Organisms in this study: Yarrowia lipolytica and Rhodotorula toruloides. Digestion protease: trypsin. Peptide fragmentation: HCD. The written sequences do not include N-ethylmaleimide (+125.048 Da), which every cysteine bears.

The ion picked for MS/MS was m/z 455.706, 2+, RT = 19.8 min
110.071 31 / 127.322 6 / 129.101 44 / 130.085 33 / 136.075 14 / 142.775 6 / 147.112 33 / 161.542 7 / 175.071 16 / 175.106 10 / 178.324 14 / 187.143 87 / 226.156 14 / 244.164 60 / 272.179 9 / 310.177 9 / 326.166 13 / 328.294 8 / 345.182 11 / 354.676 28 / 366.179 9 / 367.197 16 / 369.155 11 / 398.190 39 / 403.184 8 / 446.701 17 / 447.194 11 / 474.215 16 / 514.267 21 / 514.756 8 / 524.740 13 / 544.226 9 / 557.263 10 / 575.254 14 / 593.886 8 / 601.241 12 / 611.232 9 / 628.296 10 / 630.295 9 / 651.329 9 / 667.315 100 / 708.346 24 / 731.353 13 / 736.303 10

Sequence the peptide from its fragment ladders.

Given a precursor m/z of 455.706 and a charge of 2+, the neutral mass equals 909.397 Da.

y series from the C-terminal end, starting value H2O + H+ (19.018):
y1 147.112: +128.094 = K
y2 310.177: +163.065 = Y
y3 367.197: +57.020 = G
y4 514.267: +147.070 = F
y5 651.329: +137.062 = H
y6 708.346: +57.017 = G
What remains between the final y ion and the whole peptide (MH+)? 202.06 = a gap consistent with A + M, or D + S

b ladder (N-terminus first), start = proton (1.007):
b? 544.226: +543.219 = an unread stretch
b? 601.241: +57.015 = G
The gap from the last b ion to the whole peptide (MH+, less water) is 291.15, which corresponds to a gap consistent with K + Y

The steps fix [202.06]GHFGYK, where a mass stands for residues that they leave open.

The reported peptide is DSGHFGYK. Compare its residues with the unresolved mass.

202.06 = DS (calculated 202.059)
Calculated mass 909.398 Da; observed 909.397 Da.

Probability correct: 99%
Peak labels: 147.112 -> y1, 310.177 -> y2, 367.197 -> y3, 514.267 -> y4, 651.329 -> y5, 326.166 -> y5²⁺, 708.346 -> y6, 354.676 -> y6²⁺, 398.190 -> y7²⁺, 544.226 -> b5, 601.241 -> b6, 129.101 -> y1-H2O, 130.085 -> y1-NH3, 175.071 -> a2, 446.701 -> precursor-H2O²⁺, 447.194 -> precursor-NH3²⁺, 110.071 -> Imm-H, 136.075 -> Imm-Y